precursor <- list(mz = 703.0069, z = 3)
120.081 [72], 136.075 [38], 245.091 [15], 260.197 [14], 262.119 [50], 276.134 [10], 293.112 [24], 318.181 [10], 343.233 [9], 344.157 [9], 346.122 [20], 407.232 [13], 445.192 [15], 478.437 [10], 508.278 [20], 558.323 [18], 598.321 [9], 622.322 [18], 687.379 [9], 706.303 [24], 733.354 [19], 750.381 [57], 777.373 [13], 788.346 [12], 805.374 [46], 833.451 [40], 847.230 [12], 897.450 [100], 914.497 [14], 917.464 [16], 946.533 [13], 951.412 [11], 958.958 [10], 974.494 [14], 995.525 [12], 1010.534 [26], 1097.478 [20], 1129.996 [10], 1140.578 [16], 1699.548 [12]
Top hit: FNVSEEVYEIFQNTM[Oxidation]LK
Certainty: 0.99
PTMs: oxidation on M15; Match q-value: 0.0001; Protein match: Transketolase (tkt, P66962); Position in protein: 285-301; Species: Staphylococcus aureus; Precursor neutral mass: 2105.999 Da; Order not shown by the fragments: F1-N2, V3-E6, Y8-E9, L16-K17
Interpreted peaks: {"F immonium": 120.08, "Y immonium": 136.08, "b2-NH3+": 245.09, "y2+": 260.20, "b2+": 262.12, "FQ internal": 276.13, "YE internal": 293.11, "y3-CH4SO+": 343.23, "b3-NH3+": 344.16, "SEE internal": 346.12, "y3+": 407.23, "VSEE internal": 445.19, "y4+": 508.28, "y5-CH4SO+": 558.32, "y5+": 622.32, "b6+": 706.30, "y6-NH3+": 733.35, "y6+": 750.38, "a7+": 777.37, "b7-NH3+": 788.35, "b7+": 805.37, "y7-CH4SO+": 833.45, "y7+": 897.45, "y8-CH4SO+": 946.53, "b8-NH3+": 951.41, "y8+": 1010.53, "b9+": 1097.48}

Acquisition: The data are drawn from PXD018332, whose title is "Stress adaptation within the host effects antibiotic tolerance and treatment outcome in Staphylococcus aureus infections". organism=Staphylococcus aureus. The study asks how host-mediated stress (acidic pH, neutrophils, murine abscesses) and antibiotic treatment promote antibiotic-tolerant persisters in Staphylococcus aureus. Proteomics of insoluble protein fractions was used to link protein aggregation with dormancy and regrowth. Conditions of this sample: extract: insoluble protein fraction, trypsin digest. Peptides were generated by digestion with trypsin. Analysis was carried out on Q Exactive.